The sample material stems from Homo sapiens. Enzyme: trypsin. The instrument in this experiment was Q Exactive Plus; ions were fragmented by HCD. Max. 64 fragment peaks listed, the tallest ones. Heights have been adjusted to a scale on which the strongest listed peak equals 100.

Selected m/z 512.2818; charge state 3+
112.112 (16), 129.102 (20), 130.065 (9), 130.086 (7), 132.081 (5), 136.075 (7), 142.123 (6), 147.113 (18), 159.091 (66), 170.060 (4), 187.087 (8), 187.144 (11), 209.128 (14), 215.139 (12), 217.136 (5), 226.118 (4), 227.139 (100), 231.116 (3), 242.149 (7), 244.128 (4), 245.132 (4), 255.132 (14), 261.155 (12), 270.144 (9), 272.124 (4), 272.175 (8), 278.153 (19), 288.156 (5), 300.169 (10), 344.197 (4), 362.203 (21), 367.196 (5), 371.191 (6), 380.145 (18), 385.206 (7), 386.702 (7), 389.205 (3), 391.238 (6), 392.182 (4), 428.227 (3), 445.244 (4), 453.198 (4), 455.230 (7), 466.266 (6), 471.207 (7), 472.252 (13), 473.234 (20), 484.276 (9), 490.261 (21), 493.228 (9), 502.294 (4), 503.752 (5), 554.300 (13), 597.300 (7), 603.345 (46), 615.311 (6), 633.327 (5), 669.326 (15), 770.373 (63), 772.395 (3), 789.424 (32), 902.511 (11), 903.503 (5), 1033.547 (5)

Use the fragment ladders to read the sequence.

Precursor m/z = 512.2818, charge = 3+, neutral mass = 1533.824 Da.

y ladder (C-terminus first), start = water + proton (19.018):
y1 147.113: +128.095 = K
y2 261.155: +114.042 = N
y3 362.203: +101.048 = T
y4 490.261: +128.058 = Q
y5 603.345: +113.084 = L/I
y6 789.424: +186.079 = W
y7 902.511: +113.087 = L/I
y8 1033.547: +131.036 = M
Remaining mass between the last y ion and MH+: 501.28 = a gap, left open

b fragments, read from the N-terminus, starting with one proton (1.007):
b2 215.139: +214.132 = perhaps L/I + T (order unknown)
b? 633.327: +418.188 = a gap, left open

Between the cleavages of b 215.139 and y 1033.547, by the precursor mass: 287.15 = perhaps M + R (order unknown)

Together the steps give [214.132 Da][287.15 Da]MLWLQTNK, with each open stretch written as its mass. L stands for leucine or isoleucine, which have the same mass.

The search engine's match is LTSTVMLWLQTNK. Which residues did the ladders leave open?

214.132 = LT (calculated 214.132)
287.15 = STV (calculated 287.148)
The peptide's calculated mass is 1533.823 Da.

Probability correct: 99%
Identified fragments:
  147.11 y1
  261.16 y2
  362.20 y3
  490.26 y4
  603.35 y5
  789.42 y6
  902.51 y7
  1033.55 y8
  215.14 b2
  633.33 b6
  129.10 y1-H2O
  130.09 y1-NH3
  244.13 y2-NH3
  472.25 y4-H2O
  473.23 y4-NH3
  772.40 y6-NH3
  386.70 y6-NH3²⁺
  385.21 b4-H2O
  484.28 b5-H2O
  615.31 b6-H2O
  187.14 a2
  217.14 internal-ML-CO
  231.12 internal-VM
  242.15 internal-LQ
  245.13 internal-ML
  270.14 internal-STV-H2O
  272.18 internal-LW-CO
  288.16 internal-STV
  300.17 internal-LW
  344.20 internal-VML
  389.21 internal-TSTV
  428.23 internal-WLQ
  445.24 internal-TVML
  159.09 immonium W